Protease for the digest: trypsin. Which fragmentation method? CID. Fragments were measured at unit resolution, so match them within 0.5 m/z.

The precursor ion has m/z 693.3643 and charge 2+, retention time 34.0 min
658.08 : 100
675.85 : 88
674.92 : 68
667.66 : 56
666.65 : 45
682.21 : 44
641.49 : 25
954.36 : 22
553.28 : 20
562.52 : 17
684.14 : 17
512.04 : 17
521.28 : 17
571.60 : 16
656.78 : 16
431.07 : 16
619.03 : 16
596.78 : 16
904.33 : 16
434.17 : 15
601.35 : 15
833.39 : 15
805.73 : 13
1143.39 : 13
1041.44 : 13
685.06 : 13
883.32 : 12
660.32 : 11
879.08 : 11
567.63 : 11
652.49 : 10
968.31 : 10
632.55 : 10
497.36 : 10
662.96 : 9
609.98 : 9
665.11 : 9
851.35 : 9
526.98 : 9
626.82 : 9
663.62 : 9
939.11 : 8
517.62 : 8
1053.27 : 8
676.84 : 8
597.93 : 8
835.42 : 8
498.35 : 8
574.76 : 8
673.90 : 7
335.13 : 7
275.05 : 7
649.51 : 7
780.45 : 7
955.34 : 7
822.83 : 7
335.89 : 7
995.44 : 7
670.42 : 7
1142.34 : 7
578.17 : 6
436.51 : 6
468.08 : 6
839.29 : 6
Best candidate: [+57.0215]-SVTHANALTVMGK
Certainty: 0.65
Neutral mass: 1384.714 Da
Ion assignments: 335.13 is y3, 434.17 is y4, 521.28 is y10^2, 553.28 is b5, 684.14 is p-18^2, 833.39 is y8 or b8-18, 851.35 is b8, 904.33 is y9, 1041.44 is y10, 1142.34 is y11